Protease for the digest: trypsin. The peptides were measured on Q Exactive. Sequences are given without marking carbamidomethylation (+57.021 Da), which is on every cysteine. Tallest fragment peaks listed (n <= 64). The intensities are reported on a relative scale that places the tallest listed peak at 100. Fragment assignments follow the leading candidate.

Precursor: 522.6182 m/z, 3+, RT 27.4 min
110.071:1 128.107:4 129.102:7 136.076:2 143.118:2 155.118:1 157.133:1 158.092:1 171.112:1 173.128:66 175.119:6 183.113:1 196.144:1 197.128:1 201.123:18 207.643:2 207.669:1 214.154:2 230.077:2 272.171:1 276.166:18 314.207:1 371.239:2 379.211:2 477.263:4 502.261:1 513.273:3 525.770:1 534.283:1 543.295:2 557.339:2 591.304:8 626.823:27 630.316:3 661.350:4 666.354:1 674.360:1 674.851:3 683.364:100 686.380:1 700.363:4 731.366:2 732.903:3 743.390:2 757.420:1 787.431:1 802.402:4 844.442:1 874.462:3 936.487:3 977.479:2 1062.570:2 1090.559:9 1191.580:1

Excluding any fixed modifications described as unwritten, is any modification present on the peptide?
No, none.

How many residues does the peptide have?
Number of residues: 14.

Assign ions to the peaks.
{"y1-NH3": 158.092, "a2": 173.128, "y1": 175.119, "b2-H2O": 183.113, "b2": 201.123, "y2": 276.166, "b3": 314.207, "y8^2+": 477.263, "y4": 502.261, "y9-NH3^2+": 525.770, "y9^2+": 534.283, "y10^2+": 591.304, "y11^2+": 626.823, "y12-H2O^2+": 674.360, "y12-NH3^2+": 674.851, "y12^2+": 683.364, "y6": 700.363, "y13^2+": 732.903, "y8-NH3": 936.487}

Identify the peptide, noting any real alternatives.
- TVLANNPRPTPETR 0.99
Probable second peptide in the scan: VASTELTPAR (2+), giving b2 171.112, y5 557.339, y6 686.380, y7 787.431, y8 874.462